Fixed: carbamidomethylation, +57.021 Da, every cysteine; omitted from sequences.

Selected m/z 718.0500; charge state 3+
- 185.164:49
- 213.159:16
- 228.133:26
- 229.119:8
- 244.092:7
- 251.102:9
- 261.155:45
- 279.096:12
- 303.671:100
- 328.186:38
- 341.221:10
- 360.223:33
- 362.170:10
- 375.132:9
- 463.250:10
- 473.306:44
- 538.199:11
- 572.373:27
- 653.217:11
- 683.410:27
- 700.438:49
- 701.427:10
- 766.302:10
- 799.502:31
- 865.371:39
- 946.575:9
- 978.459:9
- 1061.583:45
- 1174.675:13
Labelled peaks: {"y2+ +NK": 261.155, "y3+ +V": 360.223, "y4+ +L": 473.306, "y5+ +V": 572.373, "y6+ +Q": 700.438, "y7+ +V": 799.502, "y8+ +F": 946.575, "y9+ +D": 1061.583, "y10+ +I": 1174.675, "b2+ +VI": 213.159, "b3+ +D": 328.186, "b7+": 865.371, "b8+ +I": 978.459, "y6-NH3+": 683.410, "a2+": 185.164, "internal-VQ": 228.133, "internal-ID": 229.119, "internal-QD": 244.092, "internal-DY-CO": 251.102, "internal-DY": 279.096, "internal-DFV": 362.170, "internal-MQD": 375.132, "internal-DYMQ": 538.199}
Rank 1: VIDYMQDIIDFVQVLVNK
Conf.: high, 99%
Modified residues: none
Elemental formula: C99H158N22O29S
Matched intensity: 79%
Species: Streptococcus mutans
Precursor neutral mass: 2151.128 Da

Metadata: Species of origin: Streptococcus mutans serotype C. Sample conditions: material: cytoplasmic membrane; medium: Terleckyj defined medium; genotype: wild type. Proteins were subjected to digestion with trypsin. The instrument in this experiment was Q Exactive HF.